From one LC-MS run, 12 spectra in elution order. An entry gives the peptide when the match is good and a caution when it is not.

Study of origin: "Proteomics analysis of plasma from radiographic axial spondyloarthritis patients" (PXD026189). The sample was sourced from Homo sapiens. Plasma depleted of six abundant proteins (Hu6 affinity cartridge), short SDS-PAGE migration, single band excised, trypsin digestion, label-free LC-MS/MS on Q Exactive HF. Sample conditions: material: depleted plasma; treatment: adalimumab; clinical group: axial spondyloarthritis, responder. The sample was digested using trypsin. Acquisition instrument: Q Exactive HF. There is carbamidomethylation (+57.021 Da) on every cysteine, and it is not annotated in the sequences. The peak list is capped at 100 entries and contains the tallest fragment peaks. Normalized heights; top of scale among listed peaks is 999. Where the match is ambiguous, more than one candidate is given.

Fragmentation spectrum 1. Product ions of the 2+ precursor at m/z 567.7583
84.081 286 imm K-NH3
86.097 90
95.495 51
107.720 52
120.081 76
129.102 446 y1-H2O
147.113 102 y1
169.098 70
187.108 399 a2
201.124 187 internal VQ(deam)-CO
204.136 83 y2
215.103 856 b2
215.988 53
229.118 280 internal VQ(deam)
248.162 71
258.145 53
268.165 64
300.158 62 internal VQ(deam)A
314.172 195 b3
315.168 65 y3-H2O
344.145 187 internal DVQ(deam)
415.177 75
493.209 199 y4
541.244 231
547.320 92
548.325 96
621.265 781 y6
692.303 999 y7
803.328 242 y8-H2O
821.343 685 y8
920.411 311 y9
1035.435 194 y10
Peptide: VDVQ(deam)AGACEGK (prob. 99%)
Precursor neutral mass: 1133.502 Da

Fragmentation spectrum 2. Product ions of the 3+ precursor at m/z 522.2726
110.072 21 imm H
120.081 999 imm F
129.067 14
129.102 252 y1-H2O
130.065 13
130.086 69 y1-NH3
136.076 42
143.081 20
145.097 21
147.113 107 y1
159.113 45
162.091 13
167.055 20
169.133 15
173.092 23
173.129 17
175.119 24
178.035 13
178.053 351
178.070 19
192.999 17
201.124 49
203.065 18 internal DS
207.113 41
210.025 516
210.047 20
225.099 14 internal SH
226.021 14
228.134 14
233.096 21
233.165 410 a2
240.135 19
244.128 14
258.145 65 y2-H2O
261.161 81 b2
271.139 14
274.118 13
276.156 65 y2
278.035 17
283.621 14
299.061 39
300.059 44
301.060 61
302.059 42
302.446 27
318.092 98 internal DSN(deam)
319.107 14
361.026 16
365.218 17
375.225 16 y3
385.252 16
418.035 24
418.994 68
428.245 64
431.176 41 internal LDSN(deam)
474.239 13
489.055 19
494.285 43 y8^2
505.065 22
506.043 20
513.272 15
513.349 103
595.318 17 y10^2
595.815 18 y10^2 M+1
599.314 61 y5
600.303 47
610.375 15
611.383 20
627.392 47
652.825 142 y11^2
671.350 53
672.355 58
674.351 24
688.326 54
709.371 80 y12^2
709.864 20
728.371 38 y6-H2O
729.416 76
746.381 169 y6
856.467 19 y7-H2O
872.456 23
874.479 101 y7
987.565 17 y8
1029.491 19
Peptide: FLDSN(deam)IKFSHVEK (prob. 95%)
Taxon: Homo sapiens; Precursor neutral mass: 1563.796 Da

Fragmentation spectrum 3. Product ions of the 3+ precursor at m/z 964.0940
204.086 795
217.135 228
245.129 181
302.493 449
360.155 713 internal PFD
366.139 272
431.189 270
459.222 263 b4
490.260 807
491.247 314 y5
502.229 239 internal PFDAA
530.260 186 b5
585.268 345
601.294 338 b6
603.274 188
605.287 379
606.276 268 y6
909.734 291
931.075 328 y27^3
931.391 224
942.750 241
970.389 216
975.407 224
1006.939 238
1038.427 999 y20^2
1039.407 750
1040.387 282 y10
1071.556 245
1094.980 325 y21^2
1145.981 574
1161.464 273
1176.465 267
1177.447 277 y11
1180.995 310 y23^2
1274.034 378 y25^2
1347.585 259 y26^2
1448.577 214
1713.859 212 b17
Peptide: VPFDAATLHTSTAMAAQHGM(ox)DDDGTGQ(deam)K (prob. 60%); or VPFDAATLHTSTAMAAQ(deam)HGM(ox)DDDGTGQK (prob. 20%)
Precursor neutral mass: 2889.260 Da

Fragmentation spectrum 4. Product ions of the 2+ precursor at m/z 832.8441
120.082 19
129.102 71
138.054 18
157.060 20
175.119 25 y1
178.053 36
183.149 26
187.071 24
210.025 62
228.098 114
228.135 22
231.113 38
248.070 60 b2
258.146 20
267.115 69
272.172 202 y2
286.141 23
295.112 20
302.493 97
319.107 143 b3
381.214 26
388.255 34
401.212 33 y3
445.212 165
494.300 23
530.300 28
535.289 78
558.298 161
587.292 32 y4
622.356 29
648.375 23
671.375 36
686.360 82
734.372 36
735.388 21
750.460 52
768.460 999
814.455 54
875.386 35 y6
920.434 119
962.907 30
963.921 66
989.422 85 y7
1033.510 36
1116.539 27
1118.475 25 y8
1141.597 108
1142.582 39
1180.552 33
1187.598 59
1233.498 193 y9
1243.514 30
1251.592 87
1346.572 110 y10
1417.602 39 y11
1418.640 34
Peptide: SCALDQ(deam)NCQWEPR (prob. 98%)
Taxon: Homo sapiens; Precursor neutral mass: 1663.674 Da

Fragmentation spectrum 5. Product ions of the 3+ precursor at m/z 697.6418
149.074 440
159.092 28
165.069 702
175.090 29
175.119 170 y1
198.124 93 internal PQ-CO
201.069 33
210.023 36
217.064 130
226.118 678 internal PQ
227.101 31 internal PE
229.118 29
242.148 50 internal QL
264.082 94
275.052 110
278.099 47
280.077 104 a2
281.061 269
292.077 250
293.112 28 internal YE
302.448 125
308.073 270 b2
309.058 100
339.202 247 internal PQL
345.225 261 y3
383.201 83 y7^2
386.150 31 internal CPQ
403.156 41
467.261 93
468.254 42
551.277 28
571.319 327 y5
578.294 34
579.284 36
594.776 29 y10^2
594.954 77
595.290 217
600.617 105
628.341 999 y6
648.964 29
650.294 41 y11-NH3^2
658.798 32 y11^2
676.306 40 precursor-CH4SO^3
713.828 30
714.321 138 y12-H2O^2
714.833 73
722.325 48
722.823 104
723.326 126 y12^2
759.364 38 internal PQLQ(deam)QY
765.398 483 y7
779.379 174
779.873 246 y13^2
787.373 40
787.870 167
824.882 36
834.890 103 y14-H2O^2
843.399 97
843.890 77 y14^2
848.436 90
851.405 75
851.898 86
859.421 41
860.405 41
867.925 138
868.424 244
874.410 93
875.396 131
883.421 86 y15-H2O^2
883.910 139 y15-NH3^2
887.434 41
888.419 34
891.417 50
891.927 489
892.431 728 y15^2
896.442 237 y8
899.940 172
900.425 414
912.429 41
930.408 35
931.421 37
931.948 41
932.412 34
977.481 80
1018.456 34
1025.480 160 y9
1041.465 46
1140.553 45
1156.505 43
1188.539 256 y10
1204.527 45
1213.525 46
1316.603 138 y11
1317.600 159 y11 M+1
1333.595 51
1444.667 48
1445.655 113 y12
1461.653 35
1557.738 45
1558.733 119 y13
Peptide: M(ox)CPQLQ(deam)QYEMHGPEGLR (prob. 45%); or MCP(ox)QLQ(deam)QYEMHGPEGLR (prob. 40%); or M(ox)CPQLQQ(deam)YEMHGPEGLR (prob. 5%); or M(ox)CPQ(deam)LQQYEMHGPEGLR (prob. 5%)
Taxon: Homo sapiens; Precursor neutral mass: 2089.904 Da

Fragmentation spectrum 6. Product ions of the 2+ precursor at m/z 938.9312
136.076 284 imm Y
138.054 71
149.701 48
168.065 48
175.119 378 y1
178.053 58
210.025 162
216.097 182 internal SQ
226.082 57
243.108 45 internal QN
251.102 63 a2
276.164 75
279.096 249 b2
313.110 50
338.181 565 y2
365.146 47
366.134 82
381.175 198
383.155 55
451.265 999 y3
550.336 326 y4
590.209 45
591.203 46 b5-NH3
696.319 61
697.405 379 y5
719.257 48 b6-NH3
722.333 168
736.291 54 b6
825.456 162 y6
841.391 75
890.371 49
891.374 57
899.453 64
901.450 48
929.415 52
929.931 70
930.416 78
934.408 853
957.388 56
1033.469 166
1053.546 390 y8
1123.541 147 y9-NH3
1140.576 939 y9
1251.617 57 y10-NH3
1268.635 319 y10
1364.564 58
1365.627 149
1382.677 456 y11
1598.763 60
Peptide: YN(deam)SQNQSNNQFVLYR at M+1 (prob. 90%)
Taxon: Homo sapiens; Precursor neutral mass: 1875.848 Da (M+1 peak)

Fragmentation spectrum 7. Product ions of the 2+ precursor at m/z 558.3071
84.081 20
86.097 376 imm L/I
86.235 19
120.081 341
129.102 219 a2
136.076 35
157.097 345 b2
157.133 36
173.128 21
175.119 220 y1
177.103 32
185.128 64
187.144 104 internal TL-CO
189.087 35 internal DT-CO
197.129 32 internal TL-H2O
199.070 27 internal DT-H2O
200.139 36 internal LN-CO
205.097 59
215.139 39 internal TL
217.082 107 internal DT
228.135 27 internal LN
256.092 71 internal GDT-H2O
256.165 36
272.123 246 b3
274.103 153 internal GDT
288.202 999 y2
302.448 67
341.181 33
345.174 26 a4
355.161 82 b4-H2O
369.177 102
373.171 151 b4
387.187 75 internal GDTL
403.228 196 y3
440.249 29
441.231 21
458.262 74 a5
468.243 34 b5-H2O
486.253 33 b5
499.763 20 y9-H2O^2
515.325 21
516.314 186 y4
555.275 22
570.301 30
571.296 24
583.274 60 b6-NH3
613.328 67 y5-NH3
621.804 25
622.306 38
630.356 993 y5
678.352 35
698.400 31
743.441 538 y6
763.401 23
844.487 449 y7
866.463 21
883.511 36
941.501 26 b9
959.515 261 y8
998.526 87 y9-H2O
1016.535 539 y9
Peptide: VGDTLNLN(deam)LR (prob. 99%)
Precursor neutral mass: 1114.600 Da

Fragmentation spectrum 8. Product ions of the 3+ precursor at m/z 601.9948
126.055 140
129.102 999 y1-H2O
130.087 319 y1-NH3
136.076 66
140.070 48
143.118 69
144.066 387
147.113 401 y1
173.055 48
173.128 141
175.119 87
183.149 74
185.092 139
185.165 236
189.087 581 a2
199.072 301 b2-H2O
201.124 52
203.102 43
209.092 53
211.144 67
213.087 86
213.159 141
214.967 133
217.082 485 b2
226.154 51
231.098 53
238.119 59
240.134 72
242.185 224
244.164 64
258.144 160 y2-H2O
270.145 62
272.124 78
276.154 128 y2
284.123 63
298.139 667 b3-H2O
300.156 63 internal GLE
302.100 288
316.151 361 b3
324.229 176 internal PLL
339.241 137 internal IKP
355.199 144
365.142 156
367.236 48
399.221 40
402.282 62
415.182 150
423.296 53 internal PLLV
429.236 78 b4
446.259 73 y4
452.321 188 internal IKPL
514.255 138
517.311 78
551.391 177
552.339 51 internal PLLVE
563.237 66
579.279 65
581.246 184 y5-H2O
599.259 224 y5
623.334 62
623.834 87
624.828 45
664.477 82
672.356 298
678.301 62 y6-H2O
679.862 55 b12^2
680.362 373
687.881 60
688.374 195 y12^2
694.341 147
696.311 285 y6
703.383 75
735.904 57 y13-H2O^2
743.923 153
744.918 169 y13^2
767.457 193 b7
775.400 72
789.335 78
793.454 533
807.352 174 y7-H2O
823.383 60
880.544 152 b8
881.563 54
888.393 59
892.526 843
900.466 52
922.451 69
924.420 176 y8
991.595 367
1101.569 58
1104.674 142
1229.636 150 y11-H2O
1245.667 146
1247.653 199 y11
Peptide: DTVIKPLLVEPEGLEK + an aluminium ion in place of three protons (+23.958 Da) (site open) (prob. 90%)
Taxon: Homo sapiens; Precursor neutral mass: 1802.963 Da

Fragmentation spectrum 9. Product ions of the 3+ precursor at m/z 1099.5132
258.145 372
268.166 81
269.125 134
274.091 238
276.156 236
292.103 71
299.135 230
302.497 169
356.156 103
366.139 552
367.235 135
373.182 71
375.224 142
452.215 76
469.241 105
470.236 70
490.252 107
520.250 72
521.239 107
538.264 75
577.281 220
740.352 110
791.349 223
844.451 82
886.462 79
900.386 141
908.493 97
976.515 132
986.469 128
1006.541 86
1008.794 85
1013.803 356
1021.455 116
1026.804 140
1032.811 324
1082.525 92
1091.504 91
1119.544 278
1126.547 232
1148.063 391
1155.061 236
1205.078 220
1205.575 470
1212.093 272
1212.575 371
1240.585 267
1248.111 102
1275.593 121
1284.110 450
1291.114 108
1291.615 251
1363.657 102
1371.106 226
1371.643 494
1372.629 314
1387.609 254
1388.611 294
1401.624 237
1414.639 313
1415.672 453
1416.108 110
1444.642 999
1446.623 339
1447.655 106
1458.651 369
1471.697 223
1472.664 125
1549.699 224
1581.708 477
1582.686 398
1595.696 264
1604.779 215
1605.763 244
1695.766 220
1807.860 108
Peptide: no confident match
Precursor neutral mass: 3295.518 Da

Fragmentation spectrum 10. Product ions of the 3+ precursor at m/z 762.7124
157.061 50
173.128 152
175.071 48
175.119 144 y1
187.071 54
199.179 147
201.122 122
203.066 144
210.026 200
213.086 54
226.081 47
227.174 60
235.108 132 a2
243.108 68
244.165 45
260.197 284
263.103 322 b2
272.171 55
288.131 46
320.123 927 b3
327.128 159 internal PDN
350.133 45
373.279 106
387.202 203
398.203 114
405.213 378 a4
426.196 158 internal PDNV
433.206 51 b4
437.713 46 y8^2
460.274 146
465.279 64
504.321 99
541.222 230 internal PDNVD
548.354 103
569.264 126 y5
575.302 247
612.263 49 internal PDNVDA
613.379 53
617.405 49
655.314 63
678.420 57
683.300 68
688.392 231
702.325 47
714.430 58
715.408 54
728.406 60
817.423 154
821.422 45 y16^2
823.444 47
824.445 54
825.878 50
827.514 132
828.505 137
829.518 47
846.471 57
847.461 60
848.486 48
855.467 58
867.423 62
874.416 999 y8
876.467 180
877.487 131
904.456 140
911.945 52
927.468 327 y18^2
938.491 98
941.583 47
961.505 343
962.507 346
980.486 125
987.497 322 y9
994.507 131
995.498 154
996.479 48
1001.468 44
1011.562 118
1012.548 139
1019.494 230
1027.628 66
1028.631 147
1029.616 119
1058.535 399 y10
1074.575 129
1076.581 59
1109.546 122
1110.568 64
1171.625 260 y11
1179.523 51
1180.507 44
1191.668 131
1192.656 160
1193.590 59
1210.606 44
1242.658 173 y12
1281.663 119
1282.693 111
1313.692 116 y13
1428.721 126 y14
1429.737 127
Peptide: FDGIPDNVDAALALPAHSYSGR (prob. 99%)
Taxon: Homo sapiens; Precursor neutral mass: 2285.115 Da

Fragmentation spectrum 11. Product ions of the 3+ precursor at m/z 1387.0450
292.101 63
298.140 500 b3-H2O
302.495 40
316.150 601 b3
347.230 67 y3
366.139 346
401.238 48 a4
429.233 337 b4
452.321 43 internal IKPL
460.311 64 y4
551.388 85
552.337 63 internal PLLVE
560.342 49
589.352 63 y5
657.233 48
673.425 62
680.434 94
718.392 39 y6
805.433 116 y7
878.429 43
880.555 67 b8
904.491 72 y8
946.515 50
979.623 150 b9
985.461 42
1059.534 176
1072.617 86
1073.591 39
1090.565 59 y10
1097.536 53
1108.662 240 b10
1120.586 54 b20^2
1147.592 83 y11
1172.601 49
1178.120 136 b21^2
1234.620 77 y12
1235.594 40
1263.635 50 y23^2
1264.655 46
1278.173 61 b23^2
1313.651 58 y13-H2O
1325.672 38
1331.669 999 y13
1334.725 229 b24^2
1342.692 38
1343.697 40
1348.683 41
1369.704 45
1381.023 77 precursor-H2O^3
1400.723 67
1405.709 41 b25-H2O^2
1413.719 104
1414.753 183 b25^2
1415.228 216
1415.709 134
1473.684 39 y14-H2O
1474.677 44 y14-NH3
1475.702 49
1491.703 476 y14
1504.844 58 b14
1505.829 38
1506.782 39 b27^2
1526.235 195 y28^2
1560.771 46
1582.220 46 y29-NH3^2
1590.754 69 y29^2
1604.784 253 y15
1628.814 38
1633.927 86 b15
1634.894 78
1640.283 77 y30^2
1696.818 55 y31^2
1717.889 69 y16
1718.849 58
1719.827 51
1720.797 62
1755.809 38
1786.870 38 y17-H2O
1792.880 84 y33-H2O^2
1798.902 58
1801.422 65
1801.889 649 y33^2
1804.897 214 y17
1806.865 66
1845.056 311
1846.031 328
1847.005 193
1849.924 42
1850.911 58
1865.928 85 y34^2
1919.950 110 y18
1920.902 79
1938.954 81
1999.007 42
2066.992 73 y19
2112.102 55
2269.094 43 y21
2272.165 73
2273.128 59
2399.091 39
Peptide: DTVIKPLLVEPEGLEKETTFN(deam)SLLCPSGGEVSEELSLK (prob. 95%)
Taxon: Homo sapiens; Precursor neutral mass: 4158.113 Da

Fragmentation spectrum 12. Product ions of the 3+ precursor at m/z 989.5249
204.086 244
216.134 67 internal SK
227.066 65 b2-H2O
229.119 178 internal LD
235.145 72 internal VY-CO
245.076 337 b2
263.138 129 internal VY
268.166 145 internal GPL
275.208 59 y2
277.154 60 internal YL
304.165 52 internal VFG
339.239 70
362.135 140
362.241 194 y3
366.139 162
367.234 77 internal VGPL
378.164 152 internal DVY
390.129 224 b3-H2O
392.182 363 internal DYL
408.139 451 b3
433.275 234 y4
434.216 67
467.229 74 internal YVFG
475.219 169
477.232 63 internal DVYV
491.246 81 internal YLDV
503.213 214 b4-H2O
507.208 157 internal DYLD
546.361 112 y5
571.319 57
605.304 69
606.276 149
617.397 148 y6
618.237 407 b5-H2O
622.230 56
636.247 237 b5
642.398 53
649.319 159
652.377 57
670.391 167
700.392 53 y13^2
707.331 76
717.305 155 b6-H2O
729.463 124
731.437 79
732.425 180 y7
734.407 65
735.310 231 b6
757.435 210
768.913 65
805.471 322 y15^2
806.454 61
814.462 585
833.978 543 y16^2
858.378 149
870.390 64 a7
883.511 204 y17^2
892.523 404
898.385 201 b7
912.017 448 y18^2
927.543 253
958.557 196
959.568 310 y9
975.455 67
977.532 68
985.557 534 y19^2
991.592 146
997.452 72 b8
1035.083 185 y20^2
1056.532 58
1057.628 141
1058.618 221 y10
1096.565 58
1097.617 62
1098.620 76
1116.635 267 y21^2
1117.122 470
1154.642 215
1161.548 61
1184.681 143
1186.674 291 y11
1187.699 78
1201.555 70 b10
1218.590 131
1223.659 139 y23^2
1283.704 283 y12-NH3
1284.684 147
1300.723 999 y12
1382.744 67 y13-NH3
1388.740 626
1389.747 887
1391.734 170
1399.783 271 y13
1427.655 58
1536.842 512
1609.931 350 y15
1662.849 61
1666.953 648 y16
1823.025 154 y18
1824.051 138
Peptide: EDYLDVYVFGVGPLVNQVNIN(deam)ALASKK (prob. 70%); or EDYLDVYVFGVGPLVNQVN(deam)INALASKK (prob. 15%); or EDYLDVYVFGVGPLVNQ(deam)VNINALASKK (prob. 15%)
Taxon: Homo sapiens; Precursor neutral mass: 2965.553 Da